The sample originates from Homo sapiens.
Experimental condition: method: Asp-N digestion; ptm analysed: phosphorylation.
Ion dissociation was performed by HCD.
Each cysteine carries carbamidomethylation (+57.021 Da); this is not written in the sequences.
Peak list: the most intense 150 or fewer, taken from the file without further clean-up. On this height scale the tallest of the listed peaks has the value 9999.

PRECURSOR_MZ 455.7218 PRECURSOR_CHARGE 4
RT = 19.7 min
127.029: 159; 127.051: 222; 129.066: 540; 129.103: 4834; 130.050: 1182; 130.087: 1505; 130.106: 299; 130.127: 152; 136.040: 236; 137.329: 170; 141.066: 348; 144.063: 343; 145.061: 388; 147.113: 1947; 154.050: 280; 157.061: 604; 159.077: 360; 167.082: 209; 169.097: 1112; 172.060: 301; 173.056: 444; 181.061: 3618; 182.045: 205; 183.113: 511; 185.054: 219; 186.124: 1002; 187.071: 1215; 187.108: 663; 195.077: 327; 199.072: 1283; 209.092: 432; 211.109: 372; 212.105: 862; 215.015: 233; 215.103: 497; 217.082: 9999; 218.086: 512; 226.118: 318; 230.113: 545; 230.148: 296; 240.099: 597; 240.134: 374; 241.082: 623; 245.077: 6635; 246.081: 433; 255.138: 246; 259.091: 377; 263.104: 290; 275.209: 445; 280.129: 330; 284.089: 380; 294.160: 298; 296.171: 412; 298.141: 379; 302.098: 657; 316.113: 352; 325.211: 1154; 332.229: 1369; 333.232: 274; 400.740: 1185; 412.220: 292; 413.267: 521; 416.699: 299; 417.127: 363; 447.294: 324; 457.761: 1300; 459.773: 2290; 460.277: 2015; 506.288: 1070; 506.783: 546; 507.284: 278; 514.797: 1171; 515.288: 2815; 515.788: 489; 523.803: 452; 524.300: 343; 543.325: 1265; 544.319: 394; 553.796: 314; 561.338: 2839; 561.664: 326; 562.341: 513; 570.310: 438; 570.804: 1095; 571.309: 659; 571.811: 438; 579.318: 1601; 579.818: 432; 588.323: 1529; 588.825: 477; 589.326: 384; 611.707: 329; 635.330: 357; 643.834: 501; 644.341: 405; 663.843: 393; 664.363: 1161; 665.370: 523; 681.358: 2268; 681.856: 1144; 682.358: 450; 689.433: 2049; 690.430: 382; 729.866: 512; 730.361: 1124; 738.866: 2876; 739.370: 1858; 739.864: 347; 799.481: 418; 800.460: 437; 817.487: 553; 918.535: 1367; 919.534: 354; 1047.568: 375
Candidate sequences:
#1 DEVDGEEQTQKTQGKK	99%
Precursor mass error: -0.8 ppm | Intensity explained: 71% | Precursor neutral mass: 1818.858 Da | Residues whose order the peaks leave open: D1-E2, G5-E6, T12-Q13
Fragment ions:
147.113 → y1 +K
275.209 → y2 +K
332.229 → y3 +G
561.338 → y5 +TQ
689.433 → y6 +K
817.487 → y7 +Q
918.535 → y8 +T
459.773 → y8^2+
523.803 → y9^2+ +Q
588.323 → y10^2+ +E
681.358 → y12^2+ +GE
738.866 → y13^2+ +D
245.077 → b2 +DE
129.103 → y1-H2O
130.087 → y1-NH3
543.325 → y5-H2O
799.481 → y7-H2O
800.460 → y7-NH3
400.740 → y7-NH3^2+
514.797 → y9-H2O^2+
515.288 → y9-NH3^2+
579.318 → y10-H2O^2+
643.834 → y11-H2O^2+
729.866 → y13-H2O^2+
730.361 → y13-NH3^2+
217.082 → a2
145.061 → int DG-CO
159.077 → int GE-CO
173.056 → int DG
186.124 → int GK
187.071 → int GE
187.108 → int VD-CO
212.105 → int QT-H2O
215.103 → int VD
230.113 → int QT
241.082 → int EE-H2O
259.091 → int EE
284.089 → int DGE-H2O
302.098 → int DGE
316.113 → int GEE
130.106 → y1-H2O iso1
218.086 → a2 iso1
246.081 → b2 iso1
333.232 → y3 iso1
460.277 → y8^2+ iso1
515.788 → y9-NH3^2+ iso1
524.300 → y9^2+ iso1
562.341 → y5 iso1
579.818 → y10-H2O^2+ iso1
588.825 → y10^2+ iso1
589.326 → y10^2+ iso2
644.341 → y11-H2O^2+ iso1
681.856 → y12^2+ iso1
682.358 → y12^2+ iso2
690.430 → y6 iso1
739.370 → y13^2+ iso1
919.534 → y8 iso1